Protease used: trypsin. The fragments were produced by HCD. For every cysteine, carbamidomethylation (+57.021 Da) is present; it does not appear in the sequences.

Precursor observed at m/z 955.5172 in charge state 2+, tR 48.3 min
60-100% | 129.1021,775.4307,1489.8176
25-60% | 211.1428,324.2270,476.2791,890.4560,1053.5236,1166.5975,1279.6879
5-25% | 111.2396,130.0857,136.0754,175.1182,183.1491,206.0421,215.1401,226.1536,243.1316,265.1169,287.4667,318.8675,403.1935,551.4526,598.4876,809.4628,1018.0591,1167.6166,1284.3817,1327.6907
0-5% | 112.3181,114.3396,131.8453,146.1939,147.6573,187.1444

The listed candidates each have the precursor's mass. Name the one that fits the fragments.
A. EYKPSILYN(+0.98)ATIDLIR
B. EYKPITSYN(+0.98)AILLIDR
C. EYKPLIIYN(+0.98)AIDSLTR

Chosen: C (EYKPLIIYN(+0.98)AIDSLTR). The number of matched b and y ions is 3 for A, 4 for B and 9 for C.

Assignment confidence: 99%
Peak labels: Imm-Y at 136.0754; y1 at 175.1182; internal PL-CO at 183.1491; internal LT-CO at 187.1444; internal PL at 211.1428; internal LT at 215.1401; internal KP at 226.1536; a2 at 265.1169; internal PLI at 324.2270; b3-H2O at 403.1935; y4 at 476.2791; y7 at 775.4307; y14++ at 809.4628; y8 at 890.4560; y9 at 1053.5236; y10 at 1166.5975; y11 at 1279.6879; y13 at 1489.8176